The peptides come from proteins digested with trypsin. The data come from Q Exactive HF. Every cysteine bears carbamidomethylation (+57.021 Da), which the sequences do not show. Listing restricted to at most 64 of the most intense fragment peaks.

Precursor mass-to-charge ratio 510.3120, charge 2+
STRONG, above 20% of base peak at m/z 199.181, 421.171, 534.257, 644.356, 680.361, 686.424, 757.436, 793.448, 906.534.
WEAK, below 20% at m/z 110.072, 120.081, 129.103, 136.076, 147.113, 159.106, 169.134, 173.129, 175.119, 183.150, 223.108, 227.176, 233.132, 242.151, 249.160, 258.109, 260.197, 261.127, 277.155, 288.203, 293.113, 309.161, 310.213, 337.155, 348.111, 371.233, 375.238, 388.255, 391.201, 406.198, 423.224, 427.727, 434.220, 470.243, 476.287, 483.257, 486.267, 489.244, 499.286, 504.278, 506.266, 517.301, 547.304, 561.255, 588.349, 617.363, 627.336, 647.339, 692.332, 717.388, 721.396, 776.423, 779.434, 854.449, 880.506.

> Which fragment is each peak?
147.113: y1; 260.197: y2; 388.255: y3; 517.301: y4; 680.361: y5; 793.448: y6; 906.534: y7; 227.176: b2; 129.103: y1-H2O; 371.233: y3-NH3; 499.286: y4-H2O; 776.423: y6-NH3; 199.181: a2; 242.151: internal QL; 249.160: internal IY-CO; 258.109: internal EQ; 277.155: internal IY; 293.113: internal YE; 406.198: internal IYE; 421.171: internal YEQ; 534.257: internal IYEQ; 136.076: imm(Y)

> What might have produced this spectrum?
LLIYEQLK
Conf.: confident

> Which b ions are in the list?
b2.

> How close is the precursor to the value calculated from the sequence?
The computed m/z is 510.3104; the error is therefore +3.1 ppm.

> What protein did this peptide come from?
PWI domain-containing protein (BN1205_018050, B9Q643, Toxoplasma gondii), residues 770 to 777.